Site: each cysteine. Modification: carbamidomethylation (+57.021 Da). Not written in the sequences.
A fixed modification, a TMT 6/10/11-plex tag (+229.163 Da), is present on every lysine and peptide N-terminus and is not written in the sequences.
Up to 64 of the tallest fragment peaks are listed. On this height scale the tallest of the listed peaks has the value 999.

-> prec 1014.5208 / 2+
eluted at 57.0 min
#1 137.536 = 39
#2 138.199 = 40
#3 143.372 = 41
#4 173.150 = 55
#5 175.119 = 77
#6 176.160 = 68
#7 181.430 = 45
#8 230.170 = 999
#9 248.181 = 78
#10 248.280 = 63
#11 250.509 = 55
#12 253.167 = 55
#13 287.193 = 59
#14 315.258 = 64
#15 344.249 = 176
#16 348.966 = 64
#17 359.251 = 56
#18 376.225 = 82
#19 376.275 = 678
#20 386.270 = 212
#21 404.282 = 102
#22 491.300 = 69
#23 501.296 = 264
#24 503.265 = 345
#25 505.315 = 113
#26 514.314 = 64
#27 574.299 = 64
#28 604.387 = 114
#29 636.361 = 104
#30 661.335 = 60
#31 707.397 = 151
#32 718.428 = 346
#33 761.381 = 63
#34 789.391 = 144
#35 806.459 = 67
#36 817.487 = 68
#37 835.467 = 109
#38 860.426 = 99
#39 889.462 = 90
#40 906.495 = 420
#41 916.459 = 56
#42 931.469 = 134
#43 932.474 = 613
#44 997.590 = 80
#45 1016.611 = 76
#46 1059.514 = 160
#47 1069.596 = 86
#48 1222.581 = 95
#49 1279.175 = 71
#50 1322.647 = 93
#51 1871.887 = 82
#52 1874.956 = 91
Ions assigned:
mz,ion
376.275,y(1)
505.315,y(2)
636.361,y(3)
707.397,y(4)
806.459,y(5)
287.193,b(1)
503.265,b(3)
574.299,b(4)
661.335,b(5)
789.391,b(6)
860.426,b(7)
931.469,b(8)
1059.514,b(9)
1222.581,b(10)
359.251,y(1)-NH3
230.170,whole tag
Top candidate: GTDASQAAQYVAMEK
Posterior probability: 90%
Chemical formula: C81[13C]8H144N20[15N]2O29S
Mass error: -6.4 ppm
Bond coverage: 13 of 14
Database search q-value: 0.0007
Measured neutral mass: 2027.027 Da

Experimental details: Species listed for the study: Homo sapiens and Mus musculus. Lysis, reduction/alkylation, SP3 trypsin digestion, TMT isobaric labelling, pooling, offline high pH reversed-phase fractionation; nanoLC C18 with DDA on Orbitrap Fusion Lumos, positive mode. Sample conditions: method: TMT isobaric labelling, high pH reversed-phase fractionation, nanoLC-MS/MS DDA; fraction: fraction 10. Proteins were subjected to digestion with trypsin. MS/MS fragmentation: HCD.